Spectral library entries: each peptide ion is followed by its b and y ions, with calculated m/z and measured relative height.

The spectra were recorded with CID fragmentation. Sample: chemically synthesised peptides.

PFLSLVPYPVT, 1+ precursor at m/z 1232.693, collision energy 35
358.213, 402 [b3+]
445.245, 239 [b4+]
479.250, 259 [y4+]
558.329, 2157 [b5+]
576.303, 9287 [y5+]
657.397, 8823 [b6+]
675.371, 1986 [y6+]
754.450, 784 [b7+]
788.455, 278 [y7+]
875.487, 330 [y8+]
917.513, 5884 [b8+]
988.571, 305 [y9+]
1014.566, 696 [b9+]
1113.634, 10000 [b10+]
1135.640, 71 [y10+]

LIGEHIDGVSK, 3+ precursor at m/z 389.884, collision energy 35
147.113, 10 [y1+]
167.110, 1 [y3++]
227.175, 640 [b2+]
234.145, 27 [y2+]
275.653, 23 [b5++]
284.197, 9 [b3+]
309.676, 28 [y6++]
332.195, 18 [b6++]
333.213, 3 [y3+]
378.206, 253 [y7++]
413.239, 2 [b4+]
418.219, 2 [b8++]
442.727, 17 [y8++]
467.753, 3 [b9++]
471.238, 10000 [y9++]
505.262, 67 [y5+]
527.780, 1398 [y10++]
550.298, 41 [b5+]
618.346, 52 [y6+]
663.382, 1 [b6+]
755.405, 20 [y7+]
884.447, 1 [y8+]
934.499, 1 [b9+]

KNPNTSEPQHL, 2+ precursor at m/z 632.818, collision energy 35
243.145, 880 [b2+]
269.161, 2094 [y2+]
386.185, 54 [b7++]
406.201, 181 [y7++]
454.241, 409 [b4+]
463.222, 79 [y8++]
494.272, 5508 [y4+]
511.749, 2817 [y9++]
555.289, 858 [b5+]
567.270, 7090 [b10++]
568.770, 5078 [y10++]
642.321, 253 [b6+]
710.347, 1190 [y6+]
771.363, 4556 [b7+]
811.394, 917 [y7+]
868.416, 337 [b8+]
925.437, 549 [y8+]
996.474, 4180 [b9+]
1022.490, 10000 [y9+]
1133.533, 110 [b10+]
1136.533, 2512 [y10+]

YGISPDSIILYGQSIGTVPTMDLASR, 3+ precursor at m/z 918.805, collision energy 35
262.151, 29 [y2+]
281.153, 21 [y5++]
333.188, 59 [y3+]
334.176, 372 [b3+]
397.197, 119 [y7++]
421.208, 1082 [b4+]
445.724, 771 [y8++]
446.272, 527 [y4+]
495.258, 98 [y9++]
518.261, 84 [b5+]
561.299, 400 [y5+]
574.292, 193 [y11++]
633.288, 376 [b6+]
692.340, 294 [y6+]
720.320, 368 [b7+]
766.891, 500 [y15++]
793.387, 242 [y7+]
833.404, 1782 [b8+]
848.422, 376 [y16++]
890.440, 10000 [y8+]
904.964, 424 [y17++]
946.488, 1543 [b9+]
961.506, 334 [y18++]
989.508, 547 [y9+]
1059.572, 1791 [b10+]
1061.564, 364 [y20++]
1090.556, 589 [y10+]
1119.078, 177 [y21++]
1147.578, 1202 [y11+]
1222.635, 2920 [b11+]
1260.662, 312 [y12+]
1267.662, 118 [y24++]
1279.657, 305 [b12+]
1347.694, 56 [y13+]
1407.715, 592 [b13+]
1475.752, 34 [y14+]
1494.747, 671 [b14+]
1532.774, 148 [y15+]
1607.832, 359 [b15+]
1664.853, 85 [b16+]
1864.969, 33 [b18+]

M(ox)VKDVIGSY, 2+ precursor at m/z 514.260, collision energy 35
182.081, 5117 [y1+]
247.111, 723 [b2+]
269.113, 2319 [y2+]
295.154, 5 [b5++]
326.135, 4321 [y3+]
351.696, 116 [b6++]
375.206, 267 [b3+]
380.207, 215 [b7++]
423.723, 6953 [b8++]
439.219, 1790 [y4+]
490.233, 98 [b4+]
538.287, 34 [y5+]
589.301, 2156 [b5+]
653.314, 320 [y6+]
702.385, 10000 [b6+]
759.407, 3525 [b7+]
781.409, 1763 [y7+]
846.439, 6924 [b8+]
880.477, 54 [y8+]

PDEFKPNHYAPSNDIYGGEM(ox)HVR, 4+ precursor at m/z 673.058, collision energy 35
213.087, 433 [b2+]
229.780, 31 [y5+++]
274.187, 239 [y2+]
279.644, 243 [y4++]
309.150, 45 [b5++]
342.130, 512 [b3+]
344.166, 82 [y5++]
372.677, 485 [y6++]
376.842, 81 [b9+++]
398.185, 46 [y10+++]
400.521, 52 [b10+++]
401.187, 1201 [y7++]
411.246, 510 [y3+]
432.872, 63 [b11+++]
461.882, 85 [b12+++]
482.719, 3743 [y8++]
483.227, 3743 [b8++]
489.198, 714 [b4+]
497.561, 925 [y13+++]
499.897, 240 [b13+++]
521.240, 13 [y14+++]
538.239, 3347 [b14+++]
539.261, 1877 [y9++]
558.282, 529 [y4+]
564.759, 3486 [b9++]
575.595, 270 [y15+++]
575.934, 270 [b15+++]
596.774, 219 [y10++]
600.278, 6074 [b10++]
617.293, 465 [b5+]
621.281, 702 [y16+++]
630.288, 227 [b16+++]
648.804, 601 [b11++]
649.295, 311 [b17+++]
653.796, 388 [y11++]
659.295, 315 [y17+++]
668.302, 14 [b18+++]
687.324, 399 [y5+]
691.646, 815 [y18+++]
697.312, 291 [y12++]
711.317, 215 [b19+++]
734.345, 859 [y19+++]
744.346, 1232 [y6+]
745.838, 7710 [y13++]
749.341, 811 [b13++]
760.328, 55 [b20+++]
781.357, 5151 [y14++]
783.367, 2148 [y20+++]
801.367, 4702 [y7+]
806.015, 694 [b21+++]
806.855, 10000 [b14++]
826.382, 2472 [y21+++]
828.389, 240 [b7+]
839.038, 922 [b22+++]
863.397, 9468 [b15++]
864.724, 2095 [y22+++]
931.418, 248 [y16++]
944.929, 1542 [b16++]
964.431, 4758 [y8+]
965.448, 2273 [b8+]
973.439, 393 [b17++]
988.439, 205 [y17++]
1036.966, 137 [y18++]
1066.471, 359 [b19++]
1077.515, 335 [y9+]
1128.511, 136 [b9+]
1139.989, 314 [b20++]
1192.542, 78 [y10+]
1199.548, 465 [b10+]
1208.519, 64 [b21++]
1383.633, 15 [b12+]
1393.616, 23 [y12+]
1490.669, 50 [y13+]

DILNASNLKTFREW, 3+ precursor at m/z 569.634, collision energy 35
205.097, 62 [y1+]
229.118, 1246 [b2+]
319.158, 3 [y4++]
334.140, 22 [y2+]
342.202, 396 [b3+]
369.682, 54 [y5++]
433.730, 79 [y6++]
456.245, 251 [b4+]
485.272, 115 [b9++]
490.241, 154 [y3+]
490.272, 154 [y7++]
527.282, 352 [b5+]
535.796, 33 [b10++]
547.293, 330 [y8++]
590.809, 1299 [y9++]
609.330, 25 [b11++]
614.314, 58 [b6+]
626.328, 1506 [y10++]
637.309, 86 [y4+]
683.349, 6045 [y11++]
728.357, 42 [b7+]
738.357, 215 [y5+]
739.891, 10000 [y12++]
751.902, 327 [b13++]
796.433, 14 [y13++]
841.441, 57 [b8+]
866.452, 5 [y6+]
969.536, 9 [b9+]
979.536, 5 [y7+]
1070.584, 1 [b10+]
1093.579, 2 [y8+]

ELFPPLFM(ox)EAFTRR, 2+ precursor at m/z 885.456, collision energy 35
331.220, 37 [y2+]
390.202, 31 [b3+]
432.268, 12 [y3+]
463.729, 11 [y7++]
487.255, 10 [b4+]
537.263, 20 [y8++]
579.336, 44 [y4+]
584.308, 28 [b5+]
593.805, 7 [y9++]
642.332, 38 [y10++]
650.373, 1548 [y5+]
690.858, 970 [y11++]
697.392, 83 [b6+]
764.392, 228 [y12++]
779.416, 69 [y6+]
798.400, 26 [b13++]
820.935, 1201 [y13++]
844.460, 10000 [b7+]
926.451, 21 [y7+]
991.496, 29 [b8+]
1073.520, 39 [y8+]
1120.538, 139 [b9+]
1186.604, 6 [y9+]
1191.575, 12 [b10+]
1283.656, 43 [y10+]
1338.644, 30 [b11+]
1380.709, 78 [y11+]
1439.692, 21 [b12+]
1527.778, 29 [y12+]
1595.793, 124 [b13+]
1640.862, 2 [y13+]

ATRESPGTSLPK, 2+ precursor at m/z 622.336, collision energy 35
244.166, 3550 [y2+]
321.664, 37 [b6++]
329.193, 224 [b3+]
350.175, 49 [b7++]
350.205, 49 [y7++]
357.250, 273 [y3+]
393.721, 34 [y8++]
400.698, 86 [b8++]
444.215, 492 [b9++]
444.282, 492 [y4+]
458.236, 286 [b4+]
458.243, 286 [y9++]
500.757, 194 [b10++]
536.293, 233 [y10++]
545.268, 760 [b5+]
545.329, 760 [y5+]
586.817, 204 [y11++]
602.351, 243 [y6+]
642.321, 65 [b6+]
699.342, 895 [b7+]
699.404, 895 [y7+]
786.436, 402 [y8+]
800.390, 422 [b8+]
887.422, 1367 [b9+]
915.478, 318 [y9+]
1000.506, 10000 [b10+]
1071.579, 49 [y10+]
1097.559, 76 [b11+]
1172.627, 2 [y11+]

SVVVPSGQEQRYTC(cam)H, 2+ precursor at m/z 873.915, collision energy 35
286.176, 1006 [b3+]
316.107, 226 [y2+]
385.245, 448 [b4+]
417.155, 194 [y3+]
482.297, 62 [b5+]
497.214, 12 [y7++]
561.243, 20 [y8++]
569.329, 31 [b6+]
580.218, 253 [y4+]
589.754, 161 [y9++]
626.351, 18 [b7+]
633.270, 180 [y10++]
665.841, 30 [b12++]
681.796, 10000 [y11++]
716.365, 26 [b13++]
731.331, 3882 [y12++]
736.320, 353 [y5+]
754.409, 78 [b8+]
780.865, 1864 [y13++]
796.380, 168 [b14++]
830.399, 85 [y14++]
864.378, 677 [y6+]
883.452, 46 [b9+]
993.421, 389 [y7+]
1011.511, 164 [b10+]
1121.479, 204 [y8+]
1167.612, 360 [b11+]
1178.501, 447 [y9+]
1265.533, 453 [y10+]
1330.675, 371 [b12+]
1362.586, 8662 [y11+]
1431.723, 717 [b13+]
1461.654, 334 [y12+]
1560.722, 59 [y13+]
1591.753, 759 [b14+]